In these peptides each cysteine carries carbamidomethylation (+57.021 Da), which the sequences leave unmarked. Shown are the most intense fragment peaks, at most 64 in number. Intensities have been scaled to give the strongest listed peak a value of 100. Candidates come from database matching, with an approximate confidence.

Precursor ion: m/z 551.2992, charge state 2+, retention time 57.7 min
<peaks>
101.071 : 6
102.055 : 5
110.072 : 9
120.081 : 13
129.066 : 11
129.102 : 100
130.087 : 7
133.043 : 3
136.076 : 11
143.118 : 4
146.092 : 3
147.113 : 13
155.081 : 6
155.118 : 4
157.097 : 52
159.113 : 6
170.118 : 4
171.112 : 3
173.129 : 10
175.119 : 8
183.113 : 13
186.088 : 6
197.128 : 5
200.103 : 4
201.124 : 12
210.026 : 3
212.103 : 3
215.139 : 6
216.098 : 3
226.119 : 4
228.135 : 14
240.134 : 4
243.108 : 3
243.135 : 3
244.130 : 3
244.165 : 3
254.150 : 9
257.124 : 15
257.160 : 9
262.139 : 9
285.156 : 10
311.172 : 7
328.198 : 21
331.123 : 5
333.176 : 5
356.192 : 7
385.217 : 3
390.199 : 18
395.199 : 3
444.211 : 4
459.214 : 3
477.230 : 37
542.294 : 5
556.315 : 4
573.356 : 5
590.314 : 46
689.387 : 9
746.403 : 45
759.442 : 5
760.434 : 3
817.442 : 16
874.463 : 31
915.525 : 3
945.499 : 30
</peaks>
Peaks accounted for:
y1: 147.11
y2: 262.14
y3: 333.18
y4: 390.20
y5: 477.23
y6: 590.31
y7: 689.39
y8: 746.40
y9: 817.44
y10: 874.46
y11: 945.50
b2: 157.10
b3: 228.14
b4: 285.16
b5: 356.19
y1-NH3: 130.09
y2-H2O: 244.13
a2: 129.10
a4: 257.16
a5: 328.20
parent-H2O++: 542.29
int. AG-CO: 101.07
int. AG: 129.07
int. VA-CO: 143.12
int. VA: 171.11
int. LS-CO: 173.13
int. LS-H2O: 183.11
int. GAG: 186.09
int. AGA: 200.10
int. LS: 201.12
int. SGA: 216.10
int. AGAG: 257.12
int. SGAD: 331.12
Likeliest peptide: GVAGAGVLSGADK (secure, 99%)
Mods: none
Precursor mass error: +1.1 ppm
Explained intensity: 79%
From protein: ADP/ATP translocase (DPMN_012459, A0A9D4N724)
Position in protein: 279-291
Measured neutral mass: 1100.584 Da

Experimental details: The sample comes from Dreissena rostriformis bugensis. Sample conditions: material: digestive gland. Peptides were produced with trypsin as the protease. Mass spectrometer: Q Exactive HF-X.